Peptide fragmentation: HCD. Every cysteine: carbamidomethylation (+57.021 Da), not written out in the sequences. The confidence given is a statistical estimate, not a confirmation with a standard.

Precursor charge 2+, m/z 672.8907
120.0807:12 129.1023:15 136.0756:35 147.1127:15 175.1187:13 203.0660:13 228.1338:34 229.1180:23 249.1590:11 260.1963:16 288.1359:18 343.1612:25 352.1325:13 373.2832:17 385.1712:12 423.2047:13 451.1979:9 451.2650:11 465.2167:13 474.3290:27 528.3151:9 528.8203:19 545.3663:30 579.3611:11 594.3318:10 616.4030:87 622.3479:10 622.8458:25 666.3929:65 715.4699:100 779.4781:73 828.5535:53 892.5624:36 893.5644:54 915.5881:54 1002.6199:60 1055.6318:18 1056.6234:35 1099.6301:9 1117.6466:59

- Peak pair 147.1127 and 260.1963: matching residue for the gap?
  A gap of 113.0836 fits leucine or isoleucine (L/I), residue mass 113.0841.

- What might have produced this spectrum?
  1. GGLDSSLVAATLLK [99%]

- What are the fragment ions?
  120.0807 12 ?
129.1023 15 y1-H2O
136.0756 35 ?
147.1127 15 y1
175.1187 13 ?
203.0660 13 internal DS
228.1338 34 b3
229.1180 23 internal LD
249.1590 11 ?
260.1963 16 y2
288.1359 18 ?
343.1612 25 b4
352.1325 13 ?
373.2832 17 y3
385.1712 12 ?
423.2047 13 ?
451.1979 9 ?
451.2650 11 ?
465.2167 13 ?
474.3290 27 y4
528.3151 9 ?
528.8203 19 ?
545.3663 30 y5
579.3611 11 ?
594.3318 10 ?
616.4030 87 y6
622.3479 10 ?
622.8458 25 ?
666.3929 65 ?
715.4699 100 y7
779.4781 73 ?
828.5535 53 y8
892.5624 36 ?
893.5644 54 ?
915.5881 54 y9
1002.6199 60 y10
1055.6318 18 ?
1056.6234 35 ?
1099.6301 9 y11-H2O
1117.6466 59 y11

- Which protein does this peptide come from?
  Asparagine synthetase [glutamine-hydrolyzing] (ASNS, P08243), residues 259 to 272.

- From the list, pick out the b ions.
  b3 and b4.

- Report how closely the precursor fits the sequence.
  Expected m/z 672.8903; deviation +0.6 ppm.

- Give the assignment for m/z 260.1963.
  m/z 260.1963 is due to y2, that is, the last 2 residues (LK), charge 1+.